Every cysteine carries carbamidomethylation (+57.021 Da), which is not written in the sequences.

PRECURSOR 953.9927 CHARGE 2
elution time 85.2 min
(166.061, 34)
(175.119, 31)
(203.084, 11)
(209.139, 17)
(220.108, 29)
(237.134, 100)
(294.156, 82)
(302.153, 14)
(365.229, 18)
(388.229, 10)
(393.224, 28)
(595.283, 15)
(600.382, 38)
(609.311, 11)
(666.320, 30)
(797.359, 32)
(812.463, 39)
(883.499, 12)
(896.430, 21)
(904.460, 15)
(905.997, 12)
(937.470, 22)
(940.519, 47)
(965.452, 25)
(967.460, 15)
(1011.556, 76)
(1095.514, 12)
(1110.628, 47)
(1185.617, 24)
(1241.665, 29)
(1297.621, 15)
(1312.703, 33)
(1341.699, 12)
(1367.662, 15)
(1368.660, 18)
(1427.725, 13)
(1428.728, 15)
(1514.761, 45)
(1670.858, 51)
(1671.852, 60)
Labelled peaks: 175.119 y1 | 203.084 internal AM | 209.139 a2 | 237.134 b2 | 294.156 b3 | 302.153 internal AMV | 365.229 a4 | 388.229 y4 | 393.224 b4 | 595.283 b6 | 600.382 y6 | 666.320 b7 | 797.359 b8 | 812.463 y8 | 883.499 y9 | 896.430 b9 | 904.460 y19²⁺ | 940.519 y10 | 967.460 b10 | 1011.556 y11 | 1095.514 b12 | 1110.628 y12 | 1241.665 y13 | 1312.703 y14 | 1427.725 y15 | 1428.728 y15 M+1 | 1514.761 y16 | 1670.858 y18 | 1671.852 y18 M+1
Peptide: VHGVSDAMVAGAPDIVAAAR
Confidence: 0.99
Other contenders: -
Formula: C81H135N25O26S | Share of listed intensity explained: 82% | Bond coverage: 15 of 19 | Organism: Ruegeria pomeroyi | Observed mass: 1905.971 Da | Residues the ladder does not order: P13-D14, I15-V16

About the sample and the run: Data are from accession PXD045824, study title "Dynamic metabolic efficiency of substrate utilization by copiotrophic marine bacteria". Species in the dataset: Alteromonas macleodii and Ruegeria pomeroyi DSS-3. Conditions of this sample: strain: DSS-3; material: cells; medium: glucose + acetate. Digestion protease: trypsin. MS/MS acquired on Orbitrap Fusion.